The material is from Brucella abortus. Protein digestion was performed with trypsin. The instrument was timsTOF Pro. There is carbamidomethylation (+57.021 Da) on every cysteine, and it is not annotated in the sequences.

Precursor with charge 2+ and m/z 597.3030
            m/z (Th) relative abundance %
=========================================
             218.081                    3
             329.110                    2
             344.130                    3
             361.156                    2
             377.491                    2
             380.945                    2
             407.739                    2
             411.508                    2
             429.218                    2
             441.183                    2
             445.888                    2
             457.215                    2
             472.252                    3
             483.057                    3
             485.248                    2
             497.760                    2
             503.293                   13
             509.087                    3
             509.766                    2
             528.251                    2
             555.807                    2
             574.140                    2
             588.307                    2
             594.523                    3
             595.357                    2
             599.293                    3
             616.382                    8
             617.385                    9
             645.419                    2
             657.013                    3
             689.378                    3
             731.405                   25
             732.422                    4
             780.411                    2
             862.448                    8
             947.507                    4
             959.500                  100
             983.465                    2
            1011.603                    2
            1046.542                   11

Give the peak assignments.
internal-PMD (344.13), internal-PMDI (457.22), y5 (503.29), internal-PMDIA (528.25), parent-H2O²⁺ (588.31), y6 (616.38), y7 (731.41), y8 (862.45), y9 (959.50), y10 (1046.54)

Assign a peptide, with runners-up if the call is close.
FSPMDIAGISR
Assignment confidence: confident, 99%

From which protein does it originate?
ADP/GDP-polyphosphate phosphotransferase (BruAb1_0323, Q57F61), residues 227 to 237.

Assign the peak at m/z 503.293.
The ion observed at m/z 503.293 is y5. It represents the last 5 residues (AGISR), charge 1+.

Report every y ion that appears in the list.
y5, y6, y7, y8, y9 and y10.